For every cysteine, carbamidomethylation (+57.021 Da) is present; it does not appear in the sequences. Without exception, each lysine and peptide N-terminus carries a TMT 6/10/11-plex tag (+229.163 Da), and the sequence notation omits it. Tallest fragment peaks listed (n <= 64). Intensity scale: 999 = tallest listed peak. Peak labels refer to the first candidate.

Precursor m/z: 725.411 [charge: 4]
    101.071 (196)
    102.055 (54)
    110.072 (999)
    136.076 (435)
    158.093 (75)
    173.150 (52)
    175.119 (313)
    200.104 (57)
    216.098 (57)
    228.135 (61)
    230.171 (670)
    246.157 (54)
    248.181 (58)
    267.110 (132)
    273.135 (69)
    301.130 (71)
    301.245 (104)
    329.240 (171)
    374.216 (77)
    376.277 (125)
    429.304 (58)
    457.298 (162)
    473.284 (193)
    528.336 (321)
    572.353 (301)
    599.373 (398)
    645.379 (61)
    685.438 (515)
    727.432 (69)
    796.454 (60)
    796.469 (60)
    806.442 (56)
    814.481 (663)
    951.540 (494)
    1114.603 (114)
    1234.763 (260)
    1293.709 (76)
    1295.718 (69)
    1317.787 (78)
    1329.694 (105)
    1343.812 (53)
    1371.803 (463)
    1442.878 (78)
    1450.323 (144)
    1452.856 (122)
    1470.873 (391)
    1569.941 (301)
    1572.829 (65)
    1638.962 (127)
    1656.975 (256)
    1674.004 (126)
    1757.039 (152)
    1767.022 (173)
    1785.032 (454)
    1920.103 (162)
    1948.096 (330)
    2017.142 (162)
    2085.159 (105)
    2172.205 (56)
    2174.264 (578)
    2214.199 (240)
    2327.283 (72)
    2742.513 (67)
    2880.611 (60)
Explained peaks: 110.07 [imm(H)], 230.17 [intact tag], 814.48 [y7], 685.44 [y6], 951.54 [y8], 1371.80 [b9], 1785.03 [b13], 136.08 [imm(Y)], 599.37 [b4], 1470.87 [b10], 1948.10 [b14], 528.34 [b3], 175.12 [y1], 1569.94 [b11], 572.35 [y5], 1656.98 [b12], 2214.20 [b16], 101.07 [imm(Q)], 473.28 [y4], 1767.02 [b13-H2O], 329.24 [b1], 1920.10 [a14], 457.30 [b2], 1757.04 [a13], 267.11 [int HE], 1638.96 [b12-H2O], 1452.86 [b10-H2O], 1114.60 [y9], 1329.69 [y11], 2085.16 [b15], 301.25 [a1], 1442.88 [a10], 374.22 [y3], 158.09 [y1-NH3], 2327.28 [b17], 301.13 [int YH], 273.14 [int YH-CO], 727.43 [b5], 645.38 [int SEAK], 228.14 [int VQ], 796.47 [y7-H2O], 796.45 [b6-H2O], 429.30 [a2], 216.10 [int QS], 200.10 [int QA], 2172.21 [y17], 246.16 [y2], 102.06 [imm(E)], 1343.81 [a9]
Leading candidate: VQAAQSEAKVVSQYHELVVQAR - 0.99
Formula: C122[13C]8H214N34[15N]2O38 | Calculated mass: 2897.6129 Da | Intensity explained: 84% | Bond coverage: 18 of 21 | Species: Homo sapiens | Observed mass: 2897.615 Da | Order not shown by the fragments: S6-K9

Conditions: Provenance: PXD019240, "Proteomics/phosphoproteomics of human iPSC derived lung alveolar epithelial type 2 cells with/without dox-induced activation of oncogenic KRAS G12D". The sample was obtained from Homo sapiens. Digestion was done with trypsin. Spectra from Q Exactive HF-X. Multiply charged fragments may be listed at their singly charged m/z, since the data were charge-deconvoluted.